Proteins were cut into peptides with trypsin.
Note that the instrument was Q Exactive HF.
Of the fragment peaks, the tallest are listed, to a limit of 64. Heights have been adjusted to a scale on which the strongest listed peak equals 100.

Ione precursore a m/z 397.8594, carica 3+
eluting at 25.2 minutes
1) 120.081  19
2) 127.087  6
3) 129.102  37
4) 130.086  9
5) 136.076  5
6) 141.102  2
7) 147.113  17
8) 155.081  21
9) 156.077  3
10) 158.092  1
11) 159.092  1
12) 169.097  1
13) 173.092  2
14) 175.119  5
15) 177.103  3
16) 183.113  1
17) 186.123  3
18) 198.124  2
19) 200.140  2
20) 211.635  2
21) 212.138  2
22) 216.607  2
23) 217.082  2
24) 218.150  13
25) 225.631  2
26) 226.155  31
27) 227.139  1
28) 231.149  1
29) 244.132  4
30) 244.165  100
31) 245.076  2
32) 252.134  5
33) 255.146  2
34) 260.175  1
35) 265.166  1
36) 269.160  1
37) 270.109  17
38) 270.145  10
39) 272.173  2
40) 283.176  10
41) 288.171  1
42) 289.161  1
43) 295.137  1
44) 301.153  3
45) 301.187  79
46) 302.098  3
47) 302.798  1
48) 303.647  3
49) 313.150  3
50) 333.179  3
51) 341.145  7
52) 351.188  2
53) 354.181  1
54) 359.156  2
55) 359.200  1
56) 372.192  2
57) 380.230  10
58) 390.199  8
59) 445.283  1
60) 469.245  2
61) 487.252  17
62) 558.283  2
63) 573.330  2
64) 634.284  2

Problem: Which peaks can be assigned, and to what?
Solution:
- y1 +K, 147.113
- y2 +A, 218.150
- y3 +D, 333.179
- y4 +G, 390.199
- y5 +P, 487.252
- y5++, 244.132
- y6 +A, 558.283
- b2 +GK, 186.123
- b3 +D, 301.153
- b6 +EGF, 634.284
- y1-H2O, 129.102
- y1-NH3, 130.086
- y2-H2O, 200.140
- y4-H2O, 372.192
- y5-H2O, 469.245
- b2-NH3, 169.097
- internal-PGD, 270.109
- internal-DEG, 302.098
- internal-APGD, 341.145
- imm. F, 120.081

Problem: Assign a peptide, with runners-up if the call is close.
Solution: GKDEGFAPGDAK [almost certain]

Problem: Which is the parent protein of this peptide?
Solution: Cytochrome c (IFM53868_03343, A0ABQ1AHM3, Aspergillus udagawae), residues 2 to 13 (not unique: other genes encoding it, 1).